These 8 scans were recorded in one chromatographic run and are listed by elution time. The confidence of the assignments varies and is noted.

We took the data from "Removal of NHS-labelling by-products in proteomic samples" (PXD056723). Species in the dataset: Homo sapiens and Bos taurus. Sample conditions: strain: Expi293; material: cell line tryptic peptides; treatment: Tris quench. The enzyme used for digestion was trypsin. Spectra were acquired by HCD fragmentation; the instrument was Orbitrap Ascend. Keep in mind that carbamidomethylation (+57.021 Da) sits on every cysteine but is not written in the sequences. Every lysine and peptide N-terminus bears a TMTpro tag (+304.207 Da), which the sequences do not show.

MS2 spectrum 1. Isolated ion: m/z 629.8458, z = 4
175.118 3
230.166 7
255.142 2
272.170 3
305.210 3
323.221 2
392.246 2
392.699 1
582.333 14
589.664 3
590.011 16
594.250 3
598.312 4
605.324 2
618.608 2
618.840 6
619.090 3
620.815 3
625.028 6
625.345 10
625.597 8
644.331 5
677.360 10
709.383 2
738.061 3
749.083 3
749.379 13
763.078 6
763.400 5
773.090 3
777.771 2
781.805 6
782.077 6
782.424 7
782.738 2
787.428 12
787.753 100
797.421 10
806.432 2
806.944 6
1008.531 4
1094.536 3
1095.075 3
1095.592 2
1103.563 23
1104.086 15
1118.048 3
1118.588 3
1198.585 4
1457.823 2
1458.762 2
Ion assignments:
ion	m/z
y_1	175.12
y_2-NH3	255.14
y_2	272.17
b_1	392.25
y_8^2	582.33
y_11^3	590.01
b_9^3	625.03
prec-H2O^4	625.35
prec-NH3^4	625.60
y_6	644.33
b_7^2	677.36
b_13^3	749.08
b_4	749.38
Call: SNQN(+0.98)GKDSKPSSTPR (about even)
Measured neutral mass: 2515.354 Da

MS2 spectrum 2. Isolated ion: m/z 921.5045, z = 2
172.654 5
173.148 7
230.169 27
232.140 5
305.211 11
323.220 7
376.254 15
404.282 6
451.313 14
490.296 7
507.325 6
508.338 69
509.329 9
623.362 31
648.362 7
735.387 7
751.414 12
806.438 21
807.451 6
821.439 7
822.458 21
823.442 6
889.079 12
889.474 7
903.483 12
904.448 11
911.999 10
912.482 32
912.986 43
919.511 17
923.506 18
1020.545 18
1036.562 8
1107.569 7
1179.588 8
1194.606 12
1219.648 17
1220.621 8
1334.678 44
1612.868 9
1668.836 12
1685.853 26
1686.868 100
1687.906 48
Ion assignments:
ion	m/z
intact tag	305.21
b_1	376.25
y_1	451.31
b_2	490.30
y_2	508.34
y_3	623.36
b_4	648.36
b_5	735.39
y_4	751.41
b_6	806.44
y_5	822.46
prec-NH3^2	912.99
b_7	919.51
y_6	923.51
b_8	1020.55
b_10	1219.65
b_11	1334.68
Call: ANGTSALTAQN(+0.98)GK (almost certain)
Chemical formula: C65[13C]14H134N18[15N]4O27
Calculated mass: 1841.0140 Da
Share of listed intensity explained: 47%
Backbone bonds with an ion: 11 of 12
Measured neutral mass: 1840.994 Da

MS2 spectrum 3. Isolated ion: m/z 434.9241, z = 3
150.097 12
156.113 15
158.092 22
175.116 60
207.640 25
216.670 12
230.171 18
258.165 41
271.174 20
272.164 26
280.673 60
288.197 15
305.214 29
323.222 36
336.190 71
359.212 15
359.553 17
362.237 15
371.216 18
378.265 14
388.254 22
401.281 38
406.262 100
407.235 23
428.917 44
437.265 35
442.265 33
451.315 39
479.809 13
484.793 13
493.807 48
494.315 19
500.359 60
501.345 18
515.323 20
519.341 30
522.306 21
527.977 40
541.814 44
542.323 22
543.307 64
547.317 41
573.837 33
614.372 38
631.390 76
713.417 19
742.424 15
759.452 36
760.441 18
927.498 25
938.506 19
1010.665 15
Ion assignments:
ion	m/z
y_1-NH3	158.09
y_1	175.12
y_2-NH3	271.17
b_2^2	272.16
y_2	288.20
intact tag	305.21
b_3^2	336.19
a_1	378.27
y_3	401.28
b_1	406.26
prec-NH3^3	428.92
y_4	500.36
a_2	515.32
b_2	543.31
y_5-NH3	614.37
y_5	631.39
y_6-NH3	742.42
y_6	759.45
Call: THQMVLLR at M+1 (almost certain)
Chemical formula: C51[13C]7H101N15[15N]2O14S
Calculated mass: 1300.7610 Da
Share of listed intensity explained: 46%
Backbone bonds with an ion: 7 of 7
From protein: Nuclear pore complex protein Nup107 (NUP107, P57740)
Organism: Homo sapiens
Measured neutral mass: 1301.750 Da (M+1 peak)

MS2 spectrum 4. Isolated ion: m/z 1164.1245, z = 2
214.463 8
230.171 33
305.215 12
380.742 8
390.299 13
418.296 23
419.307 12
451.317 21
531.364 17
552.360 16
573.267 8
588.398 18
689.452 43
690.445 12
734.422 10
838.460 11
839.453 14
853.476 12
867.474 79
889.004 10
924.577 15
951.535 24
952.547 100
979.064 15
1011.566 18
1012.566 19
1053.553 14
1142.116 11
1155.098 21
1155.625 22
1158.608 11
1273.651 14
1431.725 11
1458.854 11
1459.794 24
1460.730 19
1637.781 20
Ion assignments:
ion	m/z
intact tag	305.22
a_1	390.30
b_1	418.30
y_1	451.32
y_2	552.36
b_3	588.40
b_4	689.45
y_5	867.47
y_6	1053.55
prec-NH3^2	1155.10
b_10	1459.79
y_11	1637.78
Call: LLGTPTEEQWPSMTK at M+1 (more likely than not) / LLGTPTEEQWPAM(+15.99)TK at M+1 (less likely)
The fragments do not clearly separate these candidates.
Measured neutral mass: 2326.234 Da (M+1 peak)

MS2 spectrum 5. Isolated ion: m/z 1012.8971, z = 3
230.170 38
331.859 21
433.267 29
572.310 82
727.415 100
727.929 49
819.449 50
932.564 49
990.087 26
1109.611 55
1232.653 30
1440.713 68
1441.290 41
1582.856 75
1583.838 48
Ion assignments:
ion	m/z
b_1	433.27
y_5	572.31
b_8^2	727.42
b_5	819.45
b_12^2	932.56
y_14	1582.86
Call: QSLADTTKPSLINIMIEPQATR at M+1 (about even)
Measured neutral mass: 3035.669 Da (M+1 peak)

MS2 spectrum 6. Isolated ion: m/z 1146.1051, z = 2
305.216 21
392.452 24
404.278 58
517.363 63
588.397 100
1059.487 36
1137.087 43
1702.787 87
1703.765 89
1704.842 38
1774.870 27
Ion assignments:
ion	m/z
intact tag	305.22
b_1	404.28
b_2	517.36
b_3	588.40
y_9	1059.49
prec-NH3^2	1137.09
Call: VLAPQISFAPEIASEEER at M+1 (about even)
Measured neutral mass: 2290.196 Da (M+1 peak)

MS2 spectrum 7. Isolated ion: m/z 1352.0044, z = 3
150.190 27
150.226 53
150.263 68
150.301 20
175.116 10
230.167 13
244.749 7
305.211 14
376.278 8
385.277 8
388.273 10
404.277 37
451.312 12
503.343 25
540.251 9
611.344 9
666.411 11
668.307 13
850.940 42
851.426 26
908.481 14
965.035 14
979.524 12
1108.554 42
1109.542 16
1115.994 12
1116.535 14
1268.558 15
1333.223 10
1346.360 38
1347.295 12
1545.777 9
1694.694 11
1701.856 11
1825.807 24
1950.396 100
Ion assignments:
ion	m/z
y_1	175.12
intact tag	305.21
a_1	376.28
b_1	404.28
b_2	503.34
y_4	540.25
b_3	666.41
y_5	668.31
y_10	1268.56
Call: VVYGGGAAEISCALAVSQEADKCPTLEQYAMR at M+1 (highly likely)
Chemical formula: C162[13C]14H284N42[15N]4O56S3
Calculated mass: 4052.0303 Da
Share of listed intensity explained: 18%
Backbone bonds with an ion: 7 of 31
Measured neutral mass: 4052.991 Da (M+1 peak)

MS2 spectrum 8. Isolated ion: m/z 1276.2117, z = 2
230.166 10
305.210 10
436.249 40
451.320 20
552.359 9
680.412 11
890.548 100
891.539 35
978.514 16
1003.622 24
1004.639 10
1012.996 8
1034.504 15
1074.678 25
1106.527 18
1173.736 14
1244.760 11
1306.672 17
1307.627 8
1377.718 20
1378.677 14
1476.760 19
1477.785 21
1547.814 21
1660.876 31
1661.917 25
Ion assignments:
ion	m/z
intact tag	305.21
b_1	436.25
y_1	451.32
y_2	552.36
y_3	680.41
y_5	890.55
y_6	1003.62
y_7	1074.68
b_8	1106.53
y_8	1173.74
y_9	1244.76
b_10	1306.67
b_11	1377.72
b_12	1476.76
b_13	1547.81
b_14	1660.88
Call: MPSESAAQSLAVALPLQTK at M+1 (almost certain)
Chemical formula: C100[13C]14H194N24[15N]4O34S
Calculated mass: 2549.4384 Da
Share of listed intensity explained: 71%
Backbone bonds with an ion: 10 of 18
From protein: Pleiotropic regulator 1 (PLRG1, O43660)
Organism: Homo sapiens
Measured neutral mass: 2550.409 Da (M+1 peak)